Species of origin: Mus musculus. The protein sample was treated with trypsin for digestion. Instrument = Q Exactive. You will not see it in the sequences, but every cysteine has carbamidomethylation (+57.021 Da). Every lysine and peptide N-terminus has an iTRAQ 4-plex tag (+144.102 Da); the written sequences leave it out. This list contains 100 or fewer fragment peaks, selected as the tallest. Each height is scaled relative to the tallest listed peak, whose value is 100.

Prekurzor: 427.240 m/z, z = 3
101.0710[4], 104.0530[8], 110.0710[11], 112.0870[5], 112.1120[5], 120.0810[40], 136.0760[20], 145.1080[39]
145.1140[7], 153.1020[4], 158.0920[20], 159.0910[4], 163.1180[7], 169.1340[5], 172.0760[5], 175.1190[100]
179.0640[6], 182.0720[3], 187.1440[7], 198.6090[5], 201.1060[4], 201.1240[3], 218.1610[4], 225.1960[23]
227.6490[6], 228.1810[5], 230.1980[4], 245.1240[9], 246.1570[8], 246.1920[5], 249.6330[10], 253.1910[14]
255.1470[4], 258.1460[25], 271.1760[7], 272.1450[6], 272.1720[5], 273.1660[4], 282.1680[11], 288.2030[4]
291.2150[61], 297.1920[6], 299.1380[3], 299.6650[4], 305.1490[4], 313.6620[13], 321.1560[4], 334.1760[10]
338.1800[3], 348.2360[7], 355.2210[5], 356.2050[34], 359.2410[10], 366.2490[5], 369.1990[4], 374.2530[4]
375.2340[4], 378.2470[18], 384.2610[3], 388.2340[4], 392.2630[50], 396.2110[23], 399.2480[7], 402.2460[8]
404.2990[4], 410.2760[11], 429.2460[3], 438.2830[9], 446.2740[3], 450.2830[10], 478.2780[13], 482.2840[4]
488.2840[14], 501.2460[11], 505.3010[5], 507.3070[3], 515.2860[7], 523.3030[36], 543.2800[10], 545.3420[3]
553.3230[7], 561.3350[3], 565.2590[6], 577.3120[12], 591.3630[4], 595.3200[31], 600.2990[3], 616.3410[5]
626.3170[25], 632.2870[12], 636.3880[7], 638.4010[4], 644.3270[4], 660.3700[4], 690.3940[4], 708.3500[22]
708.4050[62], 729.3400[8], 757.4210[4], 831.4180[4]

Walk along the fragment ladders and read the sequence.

Charge 3+ and m/z 427.240 put the neutral mass of the precursor at 1278.698 Da.

Beginning at water plus a proton (19.018), read the y ions from the C-terminus:
y1 291.2150: +272.1972 = K(+144.10)
y2 392.2630: +101.0480 = T
y3 523.3030: +131.0400 = M
y4 636.3880: +113.0850 = L/I
MH+ exceeds the last y ion by 643.32, corresponding to a gap that this step does not resolve

b-ion series, N-terminus onward, starting at 1.007 (a proton):
b1 282.1680: +281.1607 = H with the terminal +144.10
b2 396.2110: +114.0430 = N
b3 543.2800: +147.0690 = F
b4 644.3270: +101.0470 = T

Match: HNFTIMTK, calculated mass 1278.700 Da. The mass differences alone cannot distinguish L from I.

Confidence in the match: 0.99
Fragment annotation: 104.0530 immonium M, 110.0710 immonium H, 120.0810 immonium F, 145.1080 cleaved tag, 198.6090 b2²⁺, 272.1450 b3²⁺, 282.1680 b1, 291.2150 y1, 313.6620 b4-H2O²⁺, 374.2530 y2-H2O, 375.2340 y2-NH3, 392.2630 y2, 396.2110 b2, 515.2860 a3, 523.3030 y3, 543.2800 b3, 626.3170 b4-H2O, 636.3880 y4, 644.3270 b4